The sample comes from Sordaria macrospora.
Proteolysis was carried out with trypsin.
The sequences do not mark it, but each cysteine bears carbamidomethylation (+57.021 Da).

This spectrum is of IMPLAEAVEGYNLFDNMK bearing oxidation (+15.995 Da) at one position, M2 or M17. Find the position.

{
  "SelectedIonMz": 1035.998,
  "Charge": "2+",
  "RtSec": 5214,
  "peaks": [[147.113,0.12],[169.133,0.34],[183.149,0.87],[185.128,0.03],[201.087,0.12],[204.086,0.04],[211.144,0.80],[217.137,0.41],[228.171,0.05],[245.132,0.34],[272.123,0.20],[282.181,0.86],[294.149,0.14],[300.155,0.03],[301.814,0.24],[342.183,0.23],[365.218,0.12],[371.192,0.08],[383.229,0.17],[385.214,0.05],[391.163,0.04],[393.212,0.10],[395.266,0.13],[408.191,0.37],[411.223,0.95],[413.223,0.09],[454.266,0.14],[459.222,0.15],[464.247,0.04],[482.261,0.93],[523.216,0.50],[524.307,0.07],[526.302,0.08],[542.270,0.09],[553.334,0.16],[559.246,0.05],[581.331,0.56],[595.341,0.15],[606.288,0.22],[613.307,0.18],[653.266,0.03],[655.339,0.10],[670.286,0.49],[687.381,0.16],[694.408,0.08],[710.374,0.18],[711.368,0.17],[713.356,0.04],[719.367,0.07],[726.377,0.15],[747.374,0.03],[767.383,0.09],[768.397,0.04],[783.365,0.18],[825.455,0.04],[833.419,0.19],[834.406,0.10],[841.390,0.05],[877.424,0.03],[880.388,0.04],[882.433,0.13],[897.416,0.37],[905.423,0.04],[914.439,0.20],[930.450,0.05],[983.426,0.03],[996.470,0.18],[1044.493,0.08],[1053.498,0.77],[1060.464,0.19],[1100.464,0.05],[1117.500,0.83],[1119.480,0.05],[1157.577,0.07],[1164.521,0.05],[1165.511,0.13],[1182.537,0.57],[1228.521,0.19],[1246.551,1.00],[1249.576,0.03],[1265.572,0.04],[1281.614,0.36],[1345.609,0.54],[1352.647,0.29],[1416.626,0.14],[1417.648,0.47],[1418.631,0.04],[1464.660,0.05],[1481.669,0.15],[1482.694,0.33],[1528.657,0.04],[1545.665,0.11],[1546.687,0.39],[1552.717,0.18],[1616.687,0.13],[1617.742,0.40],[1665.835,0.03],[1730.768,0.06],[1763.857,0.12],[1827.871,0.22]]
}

Ion(s) y9 at 1117.500, y10 at 1246.551 and y11 at 1345.609: match for M17, no match for M2. Site: M17. Peptide: IMPLAEAVEGYNLFDNM[+15.9949]K.

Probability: 99%
Assigned peaks: 147.113: y1; 294.149: y2; 408.191: y3; 523.216: y4; 670.286: y5; 783.365: y6; 897.416: y7; 1060.464: y8; 1117.500: y9; 559.246: y9 2+; 1246.551: y10; 1345.609: y11; 1416.626: y12; 1545.665: y13; 245.132: b2; 342.183: b3; 526.302: b5; 655.339: b6; 726.377: b7; 825.455: b8; 391.163: y3-NH3; 459.222: y4-CH4SO; 606.288: y5-CH4SO; 653.266: y5-NH3; 719.367: y6-CH4SO; 833.419: y7-CH4SO; 880.388: y7-NH3; 996.470: y8-CH4SO; 1053.498: y9-CH4SO; 1100.464: y9-NH3; 1182.537: y10-CH4SO; 1228.521: y10-H2O; 1281.614: y11-CH4SO; 1352.647: y12-CH4SO; 1528.657: y13-NH3; 1552.717: y14-CH4SO; 905.423: y16-NH3 2+; 217.137: a2; 272.123: internal-AEA; 282.181: internal-PLA; 300.155: internal-EAV; 371.192: internal-AEAV; 411.223: internal-PLAE; 413.223: internal-MPLA; 482.261: internal-PLAEA; 581.331: internal-PLAEAV